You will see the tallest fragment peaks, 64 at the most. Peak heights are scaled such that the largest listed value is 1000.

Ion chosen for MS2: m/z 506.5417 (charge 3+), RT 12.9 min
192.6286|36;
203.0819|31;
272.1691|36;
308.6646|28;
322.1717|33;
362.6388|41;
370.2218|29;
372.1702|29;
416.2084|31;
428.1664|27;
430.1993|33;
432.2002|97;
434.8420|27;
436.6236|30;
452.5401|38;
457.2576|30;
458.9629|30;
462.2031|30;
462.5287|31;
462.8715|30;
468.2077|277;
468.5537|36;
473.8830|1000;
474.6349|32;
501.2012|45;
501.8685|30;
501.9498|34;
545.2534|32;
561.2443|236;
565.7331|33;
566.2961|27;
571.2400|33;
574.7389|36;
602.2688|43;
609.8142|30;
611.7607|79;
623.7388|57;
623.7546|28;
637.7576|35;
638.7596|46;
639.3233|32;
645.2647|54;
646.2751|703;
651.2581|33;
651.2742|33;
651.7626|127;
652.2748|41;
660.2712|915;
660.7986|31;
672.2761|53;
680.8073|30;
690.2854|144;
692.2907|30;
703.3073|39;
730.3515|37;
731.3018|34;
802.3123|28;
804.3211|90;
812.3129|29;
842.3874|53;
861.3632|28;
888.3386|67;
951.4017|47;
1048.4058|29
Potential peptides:
#1 KS[+79.9663]RDFNEEC[+57.0215]PR (very high, 99%)
Modifications: phosphorylation on S2 and carbamidomethylation on C9 | Calculated monoisotopic mass: 1516.6130 Da | Error: -6.4 ppm | Bond coverage: 7 of 10 | Species: Homo sapiens | Precursor neutral mass: 1516.603 Da | Stretches of unproven order: K1-S2, R3-D4, P10-R11
Assignments: 272.1691 y2, 432.2002 y3, 561.2443 y4, 690.2854 y5, 804.3211 y6, 951.4017 y7, 611.7607 y9++, 623.7388 b9++, 672.2761 y5-H2O, 1048.4058 y8-H2O, 646.2751 y10-H3PO4++, 308.6646 b5-H3PO4++, 730.3515 b6-H3PO4, 430.1993 b7-H3PO4++, 574.7389 b9-H3PO4++, 473.8830 prec-H3PO4+++

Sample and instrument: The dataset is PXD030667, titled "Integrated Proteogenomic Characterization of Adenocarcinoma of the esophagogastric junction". The sample was taken from Homo sapiens. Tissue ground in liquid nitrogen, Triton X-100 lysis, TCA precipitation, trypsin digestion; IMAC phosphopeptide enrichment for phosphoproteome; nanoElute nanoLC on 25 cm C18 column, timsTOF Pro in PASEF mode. Enzymatic digestion was performed using trypsin.